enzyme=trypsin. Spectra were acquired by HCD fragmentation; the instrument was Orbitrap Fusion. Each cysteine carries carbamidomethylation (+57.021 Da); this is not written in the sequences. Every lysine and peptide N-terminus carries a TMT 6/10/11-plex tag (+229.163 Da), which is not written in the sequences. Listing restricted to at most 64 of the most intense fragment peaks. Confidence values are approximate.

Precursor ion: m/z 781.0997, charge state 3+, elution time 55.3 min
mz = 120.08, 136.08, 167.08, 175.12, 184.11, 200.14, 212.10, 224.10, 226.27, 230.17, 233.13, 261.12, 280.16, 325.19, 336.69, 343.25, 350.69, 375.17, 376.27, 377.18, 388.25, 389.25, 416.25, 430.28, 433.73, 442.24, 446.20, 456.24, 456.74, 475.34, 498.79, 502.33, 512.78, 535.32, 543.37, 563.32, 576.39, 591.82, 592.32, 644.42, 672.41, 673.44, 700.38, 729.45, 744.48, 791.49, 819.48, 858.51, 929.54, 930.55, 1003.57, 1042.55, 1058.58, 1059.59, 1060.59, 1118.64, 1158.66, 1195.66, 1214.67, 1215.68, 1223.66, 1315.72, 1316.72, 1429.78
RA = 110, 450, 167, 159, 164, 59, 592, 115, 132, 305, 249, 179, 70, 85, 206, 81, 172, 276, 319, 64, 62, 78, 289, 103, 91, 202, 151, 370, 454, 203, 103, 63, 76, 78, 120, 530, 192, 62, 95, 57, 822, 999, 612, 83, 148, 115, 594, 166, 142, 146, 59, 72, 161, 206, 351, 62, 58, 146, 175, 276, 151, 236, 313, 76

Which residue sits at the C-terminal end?
Lysine [K].

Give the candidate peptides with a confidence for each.
LSLEFPSGYPYNAPTVK
Assignment confidence: very strong, 99%

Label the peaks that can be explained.
376.27,y1
475.34,y2
576.39,y3
673.44,y4
744.48,y5
858.51,y6
1118.64,y8
343.25,b1
430.28,b2
543.37,b3
672.41,b4
819.48,b5
1003.57,b7
1060.59,b8
1223.66,b9
644.42,a4
791.49,a5
1195.66,a9
375.17,int PYN
446.20,int PYNA
120.08,immonium F
136.08,immonium Y
230.17,tag ion